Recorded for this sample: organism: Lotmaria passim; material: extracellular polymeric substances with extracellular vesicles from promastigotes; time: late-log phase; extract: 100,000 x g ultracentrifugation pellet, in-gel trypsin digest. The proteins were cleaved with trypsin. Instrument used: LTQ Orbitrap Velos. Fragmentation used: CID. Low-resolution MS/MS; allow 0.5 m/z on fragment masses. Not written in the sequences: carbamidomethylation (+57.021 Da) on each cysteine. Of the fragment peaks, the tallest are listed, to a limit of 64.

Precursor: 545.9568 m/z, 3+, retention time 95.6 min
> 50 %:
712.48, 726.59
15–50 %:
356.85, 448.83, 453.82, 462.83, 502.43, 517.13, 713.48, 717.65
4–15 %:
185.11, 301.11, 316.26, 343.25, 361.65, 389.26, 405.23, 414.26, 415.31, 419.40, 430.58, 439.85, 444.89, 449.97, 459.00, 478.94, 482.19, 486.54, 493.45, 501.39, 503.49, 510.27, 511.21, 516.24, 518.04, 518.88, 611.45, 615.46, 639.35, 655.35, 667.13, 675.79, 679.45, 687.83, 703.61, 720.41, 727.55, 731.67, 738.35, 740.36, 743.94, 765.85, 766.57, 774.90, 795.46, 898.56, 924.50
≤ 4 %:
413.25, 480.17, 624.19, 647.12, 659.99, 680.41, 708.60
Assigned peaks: y3 at 389.26, y4 at 502.43, y5 at 615.46, y6 at 712.48, y6^2+ at 356.85, y7 at 898.56, y9^2+ at 611.45, y11^2+ at 726.59, y12^3+ at 517.13, b2 at 185.11, b6 at 738.35, b7 at 924.50, b7^2+ at 462.83, y11-H2O^2+ at 717.65, b6-H2O at 720.41, b7-H2O^2+ at 453.82, y4 M+1 at 503.49, y6 M+1 at 713.48
ID: SPTEHWWPLLLEK (confidence 99%)
Mods: none
Formula: C79H114N18O20
Explained intensity: 57%
Residues the ladder does not order: T3-E4, H5-W6, L11-K13